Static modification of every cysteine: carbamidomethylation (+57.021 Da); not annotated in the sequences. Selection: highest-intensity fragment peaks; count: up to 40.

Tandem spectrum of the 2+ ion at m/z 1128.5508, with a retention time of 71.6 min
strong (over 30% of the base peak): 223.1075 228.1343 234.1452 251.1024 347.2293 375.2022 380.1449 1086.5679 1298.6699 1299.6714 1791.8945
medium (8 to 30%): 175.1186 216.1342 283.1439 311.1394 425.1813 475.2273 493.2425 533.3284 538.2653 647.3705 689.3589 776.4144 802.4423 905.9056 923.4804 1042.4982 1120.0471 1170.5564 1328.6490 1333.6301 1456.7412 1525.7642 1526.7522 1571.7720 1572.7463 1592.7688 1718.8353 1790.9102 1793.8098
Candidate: INFYFDKNQYFENSVISK, probability 99%
Mods: none
Mass error: -1.3 ppm
Cleavages seen: 15 of 17
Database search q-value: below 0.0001
Source protein: SET protein (DPMN_149812, A0A9D4FEH6)
Neutral mass: 2255.087 Da
Residues whose order the peaks leave open: I1-N2, S17-K18
Fragment matches:
m/z 234.1452: y2
m/z 347.2293: y3
m/z 533.3284: y5
m/z 647.3705: y6
m/z 776.4144: y7
m/z 923.4804: y8
m/z 1328.6490: y11
m/z 1456.7412: y12
m/z 1571.7720: y13
m/z 1718.8353: y14
m/z 228.1343: b2
m/z 375.2022: b3
m/z 538.2653: b4
m/z 1042.4982: b8
m/z 1170.5564: b9
m/z 1333.6301: b10
m/z 905.9056: b14^2
m/z 216.1342: y2-18
m/z 1120.0471: prec-17^2
m/z 283.1439: int(FY-28)
m/z 311.1394: int(FY)
m/z 425.1813: int(NFY)

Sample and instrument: The origin of the sample is Dreissena polymorpha. The digesting enzyme was trypsin. Data acquired on Q Exactive.